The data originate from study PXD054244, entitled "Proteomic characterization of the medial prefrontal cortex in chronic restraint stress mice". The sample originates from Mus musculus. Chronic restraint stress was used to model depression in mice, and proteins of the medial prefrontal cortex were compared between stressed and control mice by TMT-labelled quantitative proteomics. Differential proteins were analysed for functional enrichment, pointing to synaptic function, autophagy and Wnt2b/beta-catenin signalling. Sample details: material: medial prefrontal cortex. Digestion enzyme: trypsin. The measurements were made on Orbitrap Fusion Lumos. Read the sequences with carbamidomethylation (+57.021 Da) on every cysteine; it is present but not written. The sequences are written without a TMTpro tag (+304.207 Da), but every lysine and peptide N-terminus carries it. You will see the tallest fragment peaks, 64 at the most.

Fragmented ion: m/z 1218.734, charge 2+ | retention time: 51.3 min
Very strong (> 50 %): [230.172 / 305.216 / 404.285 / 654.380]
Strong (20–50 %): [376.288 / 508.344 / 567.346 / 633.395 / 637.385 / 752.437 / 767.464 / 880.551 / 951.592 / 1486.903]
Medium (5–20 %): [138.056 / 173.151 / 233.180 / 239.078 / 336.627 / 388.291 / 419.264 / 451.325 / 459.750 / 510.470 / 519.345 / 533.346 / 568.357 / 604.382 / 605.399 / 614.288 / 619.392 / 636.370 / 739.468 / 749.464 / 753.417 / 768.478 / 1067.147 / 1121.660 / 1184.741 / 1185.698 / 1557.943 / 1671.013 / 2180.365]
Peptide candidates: {"VYSILASTLKDEGK": "very strong"}
PTMs: only the fixed ones
Molecular formula: C92[13C]21H189N19[15N]6O32
Source protein: WD repeat-containing protein 1 (Wdr1, O88342)
Location: 471-484
Observed mass: 2435.453 Da
Order not shown by the fragments: S7-D11
Fragment annotation: tag ion (305.216) | a1 (376.288) | b1 (404.285) | y1 (451.325) | y2 (508.344) | b2 (567.346) | b3-H2O (636.370) | y3 (637.385) | b3 (654.380) | a4 (739.468) | b4-H2O (749.464) | b4 (767.464) | b5 (880.551) | b6 (951.592) | b8-H2O (1121.660)